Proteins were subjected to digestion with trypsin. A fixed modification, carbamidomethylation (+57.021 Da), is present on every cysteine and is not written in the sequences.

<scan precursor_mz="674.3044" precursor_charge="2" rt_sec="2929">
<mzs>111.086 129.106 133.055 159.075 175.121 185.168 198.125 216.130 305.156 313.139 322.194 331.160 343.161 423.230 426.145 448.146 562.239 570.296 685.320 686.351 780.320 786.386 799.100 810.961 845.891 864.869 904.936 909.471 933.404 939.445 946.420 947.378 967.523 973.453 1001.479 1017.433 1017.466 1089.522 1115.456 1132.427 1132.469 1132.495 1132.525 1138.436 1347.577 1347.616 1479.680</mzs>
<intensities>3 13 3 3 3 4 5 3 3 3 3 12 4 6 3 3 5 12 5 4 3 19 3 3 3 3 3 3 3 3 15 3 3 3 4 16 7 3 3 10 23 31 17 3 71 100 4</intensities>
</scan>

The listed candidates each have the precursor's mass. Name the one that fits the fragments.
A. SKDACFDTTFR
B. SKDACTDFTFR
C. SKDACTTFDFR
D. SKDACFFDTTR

(B)

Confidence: secure, 99%
Identified fragments: 175.121 is y1, 322.194 is y2, 423.230 is y3, 570.296 is y4, 685.320 is y5, 786.386 is y6, 946.420 is y7, 1017.433 is y8, 1132.469 is y9, 331.160 is b3, 562.239 is b5, 305.156 is y2-NH3, 1115.456 is y9-NH3, 198.125 is b2-H2O, 448.146 is int. DACT